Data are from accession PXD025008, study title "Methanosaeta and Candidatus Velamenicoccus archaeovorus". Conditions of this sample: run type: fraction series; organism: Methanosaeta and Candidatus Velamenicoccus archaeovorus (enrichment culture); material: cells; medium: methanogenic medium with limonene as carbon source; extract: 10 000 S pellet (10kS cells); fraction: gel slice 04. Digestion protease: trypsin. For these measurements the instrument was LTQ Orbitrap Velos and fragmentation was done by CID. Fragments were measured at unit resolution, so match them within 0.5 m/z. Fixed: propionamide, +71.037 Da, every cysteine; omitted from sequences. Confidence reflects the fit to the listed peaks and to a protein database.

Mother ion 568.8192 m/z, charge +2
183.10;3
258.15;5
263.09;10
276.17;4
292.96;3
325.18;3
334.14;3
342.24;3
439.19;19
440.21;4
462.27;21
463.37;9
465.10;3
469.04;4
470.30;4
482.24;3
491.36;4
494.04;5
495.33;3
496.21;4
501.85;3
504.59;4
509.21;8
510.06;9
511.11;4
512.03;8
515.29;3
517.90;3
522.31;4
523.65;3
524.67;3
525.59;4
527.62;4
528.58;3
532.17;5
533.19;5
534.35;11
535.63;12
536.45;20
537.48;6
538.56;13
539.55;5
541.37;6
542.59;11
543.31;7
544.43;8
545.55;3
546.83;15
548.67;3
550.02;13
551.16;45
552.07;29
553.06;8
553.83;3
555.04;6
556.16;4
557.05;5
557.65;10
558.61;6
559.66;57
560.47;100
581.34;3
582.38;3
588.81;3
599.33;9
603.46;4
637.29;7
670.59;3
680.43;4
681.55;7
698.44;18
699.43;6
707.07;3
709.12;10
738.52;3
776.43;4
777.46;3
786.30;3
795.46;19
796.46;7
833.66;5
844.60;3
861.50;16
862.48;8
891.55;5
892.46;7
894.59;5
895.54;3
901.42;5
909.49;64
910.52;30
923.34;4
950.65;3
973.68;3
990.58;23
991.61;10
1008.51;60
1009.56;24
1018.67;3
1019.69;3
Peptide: KVNGTVVYEK [0.99]
Mods: none | Chemical formula: C51H85N13O16 | Backbone bonds with an ion: 9 of 9 | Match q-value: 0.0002 | Observed mass: 1135.624 Da | Order not fixed by the main ion series: none
Interpreted peaks: 258.15 is y2-H2O, 276.17 is y2, 325.18 is b3-NH3, 342.24 is b3, 439.19 is y3, 440.21 is y3 13C, 482.24 is b5-H2O, 559.66 is prec-H2O^2, 581.34 is b6-H2O, 582.38 is b6-NH3, 599.33 is b6, 637.29 is y5, 680.43 is b7-H2O, 698.44 is b7, 699.43 is b7 13C, 738.52 is y6, 795.46 is y7, 796.46 is y7 13C, 861.50 is b8, 862.48 is b8 13C, 891.55 is y8-H2O, 892.46 is y8-NH3, 909.49 is y8, 910.52 is y8 13C, 990.58 is b9, 991.61 is b9 13C, 1008.51 is y9, 1009.56 is y9 13C